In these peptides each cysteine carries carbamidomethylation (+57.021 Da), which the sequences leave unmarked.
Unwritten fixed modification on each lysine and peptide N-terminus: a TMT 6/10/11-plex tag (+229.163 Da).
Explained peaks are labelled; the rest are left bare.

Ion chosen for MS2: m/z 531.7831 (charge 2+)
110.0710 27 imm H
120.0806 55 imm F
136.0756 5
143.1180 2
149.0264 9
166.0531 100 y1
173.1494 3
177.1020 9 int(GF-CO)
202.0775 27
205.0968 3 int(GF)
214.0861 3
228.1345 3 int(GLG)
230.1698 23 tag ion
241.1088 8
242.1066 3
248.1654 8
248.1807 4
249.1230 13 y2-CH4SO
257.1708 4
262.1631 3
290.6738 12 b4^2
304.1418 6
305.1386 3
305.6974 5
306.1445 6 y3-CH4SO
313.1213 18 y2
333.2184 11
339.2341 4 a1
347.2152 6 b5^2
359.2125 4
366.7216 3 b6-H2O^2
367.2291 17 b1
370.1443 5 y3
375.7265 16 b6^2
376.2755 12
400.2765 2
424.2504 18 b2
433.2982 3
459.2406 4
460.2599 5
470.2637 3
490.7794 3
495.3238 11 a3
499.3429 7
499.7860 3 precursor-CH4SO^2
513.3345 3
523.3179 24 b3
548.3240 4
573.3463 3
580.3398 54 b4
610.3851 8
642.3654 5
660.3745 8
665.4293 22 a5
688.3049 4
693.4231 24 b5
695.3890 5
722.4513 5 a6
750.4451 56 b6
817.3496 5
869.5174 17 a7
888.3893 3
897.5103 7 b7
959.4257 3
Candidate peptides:
- HGVGLGFM(ox) (prob. 99%)
PTMs: oxidation on M8 | Formula: C45[13C]4H76N11[15N]O12S | Share of listed intensity explained: 74% | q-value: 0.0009 | Neutral mass: 1061.552 Da | Cleavage: one end was not made by the enzyme

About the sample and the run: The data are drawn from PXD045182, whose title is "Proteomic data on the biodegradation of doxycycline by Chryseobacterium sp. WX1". The sample originates from Chryseobacterium sp. P567. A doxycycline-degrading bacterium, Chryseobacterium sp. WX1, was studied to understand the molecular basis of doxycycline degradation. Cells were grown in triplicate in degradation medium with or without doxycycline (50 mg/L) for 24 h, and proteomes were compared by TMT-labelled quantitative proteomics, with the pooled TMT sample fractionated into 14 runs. Conditions of this sample: strain: WX1; material: cells; time: 24 h; medium: doxycycline degradation medium. Protease: trypsin. How were the spectra acquired? On Orbitrap Exploris 480, using HCD.